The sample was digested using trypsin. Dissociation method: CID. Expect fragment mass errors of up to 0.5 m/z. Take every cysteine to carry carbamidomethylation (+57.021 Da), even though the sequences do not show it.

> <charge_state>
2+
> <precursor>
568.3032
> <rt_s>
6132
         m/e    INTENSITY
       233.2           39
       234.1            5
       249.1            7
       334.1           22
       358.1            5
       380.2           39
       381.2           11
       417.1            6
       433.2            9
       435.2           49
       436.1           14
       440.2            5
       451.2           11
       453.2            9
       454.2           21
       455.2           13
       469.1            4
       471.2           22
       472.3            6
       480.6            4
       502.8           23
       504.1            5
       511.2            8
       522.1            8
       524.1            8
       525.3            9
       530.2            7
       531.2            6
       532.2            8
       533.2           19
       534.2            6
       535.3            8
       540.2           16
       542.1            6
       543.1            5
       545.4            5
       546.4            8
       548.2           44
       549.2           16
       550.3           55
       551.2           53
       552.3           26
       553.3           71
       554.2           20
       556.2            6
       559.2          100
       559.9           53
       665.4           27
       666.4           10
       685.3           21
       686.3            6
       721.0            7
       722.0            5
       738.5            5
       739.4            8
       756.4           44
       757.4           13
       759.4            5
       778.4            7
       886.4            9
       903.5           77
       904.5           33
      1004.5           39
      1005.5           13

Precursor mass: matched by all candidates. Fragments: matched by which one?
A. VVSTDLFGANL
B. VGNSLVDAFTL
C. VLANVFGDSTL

Answer B: VGNSLVDAFTL.

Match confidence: 0.99
Fragment assignments: 233.2 is y2, 358.1 is b4, 380.2 is y3, 381.2 is y3 iso1, 433.2 is y4-H2O, 451.2 is y4, 453.2 is b5-H2O, 454.2 is b5-NH3, 471.2 is b5, 472.3 is b5 iso1, 553.3 is b6-NH3, 554.2 is b6-NH3 iso1, 559.2 is precursor-H2O 2+, 665.4 is y6, 666.4 is y6 iso1, 685.3 is b7, 686.3 is b7 iso1, 738.5 is b8-H2O, 739.4 is b8-NH3, 756.4 is b8, 757.4 is b8 iso1, 778.4 is y7, 886.4 is b9-NH3, 903.5 is b9, 904.5 is b9 iso1, 1004.5 is b10, 1005.5 is b10 iso1